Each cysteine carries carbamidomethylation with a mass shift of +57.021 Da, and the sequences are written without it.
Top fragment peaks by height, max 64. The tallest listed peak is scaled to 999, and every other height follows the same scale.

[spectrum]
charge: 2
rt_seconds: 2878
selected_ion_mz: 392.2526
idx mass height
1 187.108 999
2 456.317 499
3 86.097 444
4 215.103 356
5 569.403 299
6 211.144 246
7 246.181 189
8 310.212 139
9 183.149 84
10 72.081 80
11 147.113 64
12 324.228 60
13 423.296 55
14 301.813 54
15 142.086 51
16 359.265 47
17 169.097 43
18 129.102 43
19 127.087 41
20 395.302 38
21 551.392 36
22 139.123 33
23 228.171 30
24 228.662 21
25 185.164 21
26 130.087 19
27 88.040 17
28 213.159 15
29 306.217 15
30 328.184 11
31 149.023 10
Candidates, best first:
#1 DVIPLVK - 99%
Modifications: none; Precursor mass error: +0.6 ppm; Matched intensity: 92%; Bonds covered: 5 of 6; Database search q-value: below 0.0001; Organism: Sordaria macrospora; Neutral mass: 782.491 Da; Order not shown by the fragments: D1-V2
Ion assignments: 72.081 -> V immonium; 86.097 -> L/I immonium; 88.040 -> a1; 129.102 -> y1-H2O; 130.087 -> y1-NH3; 147.113 -> y1; 183.149 -> internal IP-CO; 185.164 -> internal VI-CO; 187.108 -> a2; 211.144 -> internal IP; 213.159 -> internal VI; 215.103 -> b2; 228.171 -> y2-H2O; 228.662 -> y4++; 246.181 -> y2; 310.212 -> internal VIP; 324.228 -> internal IPL; 328.184 -> b3; 359.265 -> y3; 423.296 -> internal VIPL; 456.317 -> y4; 569.403 -> y5

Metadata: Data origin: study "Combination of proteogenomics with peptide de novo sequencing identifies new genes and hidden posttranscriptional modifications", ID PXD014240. Source organism: Sordaria macrospora. The sample: strain: R19027 (wild type); genotype: wild type; genome: PRJNA391581; material: mycelium; time: 7 days; medium: BMM liquid medium; method: trypsin digestion, pH 8. The proteins were cleaved with trypsin.